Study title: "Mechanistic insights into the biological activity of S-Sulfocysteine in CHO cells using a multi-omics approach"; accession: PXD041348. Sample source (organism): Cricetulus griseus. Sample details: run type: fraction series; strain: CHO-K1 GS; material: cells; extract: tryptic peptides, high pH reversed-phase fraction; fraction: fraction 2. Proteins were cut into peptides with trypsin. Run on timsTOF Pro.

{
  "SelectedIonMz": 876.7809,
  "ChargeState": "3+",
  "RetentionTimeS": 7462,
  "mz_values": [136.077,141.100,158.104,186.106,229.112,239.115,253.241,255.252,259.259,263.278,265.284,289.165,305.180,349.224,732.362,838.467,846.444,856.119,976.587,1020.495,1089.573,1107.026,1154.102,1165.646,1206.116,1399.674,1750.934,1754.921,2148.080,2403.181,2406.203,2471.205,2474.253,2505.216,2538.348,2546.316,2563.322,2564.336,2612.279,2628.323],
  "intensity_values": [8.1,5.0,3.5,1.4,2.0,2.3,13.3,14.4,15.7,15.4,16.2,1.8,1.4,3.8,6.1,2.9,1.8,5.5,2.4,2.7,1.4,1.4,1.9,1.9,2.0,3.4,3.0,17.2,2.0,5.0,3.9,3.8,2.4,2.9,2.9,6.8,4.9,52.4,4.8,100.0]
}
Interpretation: [TMTpro]-IQYELVDISQDNALRDEM[Oxidation]R, probability 0.90
Modifications: a TMTpro tag on the N-terminus and oxidation on M18; Chemical formula: C105[13C]7H183N29[15N]2O39S; Theoretical neutral mass: 2627.3186 Da; Cleavages seen: 5 of 18; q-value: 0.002; Protein match: SH3 domain-binding glutamic acid-rich-like protein (Sh3bgrl3, G3I3D5); Protein's organism: Cricetulus griseus; Neutral mass: 2627.321 Da
Peak identities: y8 at 1020.50 | y12²⁺ at 732.36 | b4 at 838.47 | b7 at 1165.65 | b16²⁺ at 1089.57 | b17²⁺ at 1154.10 | p at 2628.32 | imm Y at 136.08